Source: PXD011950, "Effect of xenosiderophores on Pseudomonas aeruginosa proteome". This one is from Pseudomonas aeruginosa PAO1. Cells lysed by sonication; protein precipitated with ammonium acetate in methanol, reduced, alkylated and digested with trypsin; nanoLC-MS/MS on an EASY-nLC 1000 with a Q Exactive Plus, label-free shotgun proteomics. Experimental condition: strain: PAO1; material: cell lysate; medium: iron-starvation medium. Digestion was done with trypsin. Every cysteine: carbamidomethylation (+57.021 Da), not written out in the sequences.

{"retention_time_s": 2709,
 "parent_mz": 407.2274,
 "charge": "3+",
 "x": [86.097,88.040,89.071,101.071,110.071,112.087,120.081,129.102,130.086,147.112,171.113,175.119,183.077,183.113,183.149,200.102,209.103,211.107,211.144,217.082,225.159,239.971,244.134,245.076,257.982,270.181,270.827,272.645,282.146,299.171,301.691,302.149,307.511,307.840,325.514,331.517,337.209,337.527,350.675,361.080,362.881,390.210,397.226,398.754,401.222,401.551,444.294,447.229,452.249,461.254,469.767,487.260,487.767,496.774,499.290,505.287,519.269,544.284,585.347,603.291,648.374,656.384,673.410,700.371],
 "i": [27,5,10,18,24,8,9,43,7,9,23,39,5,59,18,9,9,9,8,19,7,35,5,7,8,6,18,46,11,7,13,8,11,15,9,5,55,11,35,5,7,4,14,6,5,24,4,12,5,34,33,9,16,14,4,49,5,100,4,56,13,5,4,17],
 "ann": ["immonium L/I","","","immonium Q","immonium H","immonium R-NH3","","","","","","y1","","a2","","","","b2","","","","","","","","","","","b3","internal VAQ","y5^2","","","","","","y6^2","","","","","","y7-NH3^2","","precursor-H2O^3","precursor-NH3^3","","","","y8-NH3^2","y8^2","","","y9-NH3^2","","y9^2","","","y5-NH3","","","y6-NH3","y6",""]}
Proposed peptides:
* [-17.0265]-QVAQHASALRR 99%
Modified residues: cyclisation to pyroglutamate on the N-terminus
Calculated monoisotopic mass: 1218.6582 Da
Mass error: +1.8 ppm
Intensity explained: 41%
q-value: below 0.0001
Species: Pseudomonas aeruginosa